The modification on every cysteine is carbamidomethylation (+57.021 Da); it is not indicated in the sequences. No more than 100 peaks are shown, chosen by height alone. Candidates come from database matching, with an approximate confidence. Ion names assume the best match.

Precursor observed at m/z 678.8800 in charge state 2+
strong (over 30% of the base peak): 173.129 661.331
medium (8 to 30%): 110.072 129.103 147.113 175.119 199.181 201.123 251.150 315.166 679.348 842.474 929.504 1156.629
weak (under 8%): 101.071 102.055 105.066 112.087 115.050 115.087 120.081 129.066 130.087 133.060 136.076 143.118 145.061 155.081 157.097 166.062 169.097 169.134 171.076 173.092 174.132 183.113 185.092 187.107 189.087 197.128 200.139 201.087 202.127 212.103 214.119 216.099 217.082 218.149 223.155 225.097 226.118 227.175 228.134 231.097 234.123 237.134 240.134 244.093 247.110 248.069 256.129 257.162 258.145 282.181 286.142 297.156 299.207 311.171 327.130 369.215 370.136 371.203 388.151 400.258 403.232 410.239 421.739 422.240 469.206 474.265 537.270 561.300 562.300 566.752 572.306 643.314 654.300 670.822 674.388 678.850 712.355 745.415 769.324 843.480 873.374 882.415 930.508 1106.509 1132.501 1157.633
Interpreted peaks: 129.103 [y1-H2O], 130.087 [y1-NH3], 147.113 [y1], 173.129 [a2], 174.132 [a2 isotope], 183.113 [b2-H2O], 200.139 [y2-H2O], 201.123 [b2], 202.127 [b2 isotope], 214.119 [int(VGG)], 218.149 [y2], 228.134 [int(GGI)], 240.134 [b3-H2O], 256.129 [int(SPA)], 258.145 [b3], 282.181 [int(PAL)], 297.156 [b4-H2O], 315.166 [b4], 369.215 [int(ISPA)], 403.232 [y4], 410.239 [b5-H2O], 421.739 [y9++], 422.240 [y9++ isotope], 474.265 [y5], 561.300 [y6], 562.300 [y6 isotope], 674.388 [y7], 745.415 [y8], 842.474 [y9], 843.480 [y9 isotope], 929.504 [y10], 930.508 [y10 isotope], 1156.629 [y13], 1157.633 [y13 isotope]
Possible identities:
  TVGGISPALSANAAK	confident, 99%
Modifications: none; Formula: C58H101N17O20; Theoretical neutral mass: 1355.7409 Da; Error: +3.4 ppm; Cleavages seen: 12 of 14; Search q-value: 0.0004

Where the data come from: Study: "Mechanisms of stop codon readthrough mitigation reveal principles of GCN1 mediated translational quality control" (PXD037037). The study's record names Caenorhabditis elegans and Homo sapiens. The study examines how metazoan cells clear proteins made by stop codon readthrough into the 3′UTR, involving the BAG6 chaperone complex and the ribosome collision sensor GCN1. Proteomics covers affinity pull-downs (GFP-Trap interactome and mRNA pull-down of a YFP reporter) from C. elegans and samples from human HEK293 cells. The protease used was trypsin. Note that the data were acquired on Q Exactive HF with HCD fragmentation.